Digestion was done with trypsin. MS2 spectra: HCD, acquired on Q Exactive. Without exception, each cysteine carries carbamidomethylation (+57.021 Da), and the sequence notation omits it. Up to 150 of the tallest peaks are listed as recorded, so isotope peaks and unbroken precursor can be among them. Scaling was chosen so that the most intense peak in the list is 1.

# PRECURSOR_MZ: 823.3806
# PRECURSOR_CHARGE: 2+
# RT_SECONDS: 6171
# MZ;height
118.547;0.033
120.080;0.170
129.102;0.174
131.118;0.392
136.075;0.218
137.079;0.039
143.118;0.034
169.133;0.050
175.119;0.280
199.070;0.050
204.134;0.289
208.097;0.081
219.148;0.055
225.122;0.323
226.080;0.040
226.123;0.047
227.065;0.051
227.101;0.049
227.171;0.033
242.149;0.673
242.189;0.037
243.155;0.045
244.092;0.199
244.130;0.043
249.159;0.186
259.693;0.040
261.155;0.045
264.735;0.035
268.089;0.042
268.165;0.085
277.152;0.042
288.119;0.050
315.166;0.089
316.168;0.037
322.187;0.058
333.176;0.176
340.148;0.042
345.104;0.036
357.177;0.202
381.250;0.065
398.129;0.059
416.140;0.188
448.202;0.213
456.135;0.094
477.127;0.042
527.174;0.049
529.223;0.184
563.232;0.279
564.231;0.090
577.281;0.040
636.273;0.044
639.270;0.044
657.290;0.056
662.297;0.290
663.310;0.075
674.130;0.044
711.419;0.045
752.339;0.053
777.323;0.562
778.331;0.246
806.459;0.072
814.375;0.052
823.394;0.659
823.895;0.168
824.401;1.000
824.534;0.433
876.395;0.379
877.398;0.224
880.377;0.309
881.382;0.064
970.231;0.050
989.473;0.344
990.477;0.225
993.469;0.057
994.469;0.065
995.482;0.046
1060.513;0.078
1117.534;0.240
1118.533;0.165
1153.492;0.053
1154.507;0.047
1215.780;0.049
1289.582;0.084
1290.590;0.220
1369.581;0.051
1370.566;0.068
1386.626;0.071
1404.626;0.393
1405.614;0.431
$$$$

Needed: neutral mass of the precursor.
Using (m/z − 1.00728) × 2, the mass is 1644.747 Da.

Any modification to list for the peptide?
No, there is none to report.

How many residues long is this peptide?
A total of 16 residues.

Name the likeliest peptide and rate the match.
IQDGDGALVDVDDEGK [0.99]

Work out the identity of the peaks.
129.102 (y1-H2O), 204.134 (y2), 225.122 (b2-NH3), 226.123 (b2-NH3+i), 242.149 (b2), 243.155 (b2+i), 244.092 (internal QD), 315.166 (y3-H2O), 316.168 (y3-H2O+i), 333.176 (y3), 340.148 (b3-NH3), 345.104 (internal DGDG), 357.177 (b3), 416.140 (internal QDGD), 448.202 (y4), 529.223 (b5), 563.232 (y5), 564.231 (y5+i), 639.270 (b7-H2O), 657.290 (b7), 662.297 (y6), 777.323 (y7), 778.331 (y7+i), 814.375 (precursor-H2O²⁺), 876.395 (y8), 877.398 (y8+i), 989.473 (y9), 990.477 (y9+i), 1060.513 (y10), 1117.534 (y11), 1118.533 (y11+i), 1289.582 (y13), 1404.626 (y14)

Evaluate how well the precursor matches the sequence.
The theoretical value, m/z 823.3812, yields a relative error of -0.7 ppm.

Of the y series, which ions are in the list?
y2, y3, y4, y5, y6, y7, y8, y9, y10, y11, y13 and y14.

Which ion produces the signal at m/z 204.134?
At m/z 204.134 the ion is y2, which denotes the last 2 residues (GK), charge 1+.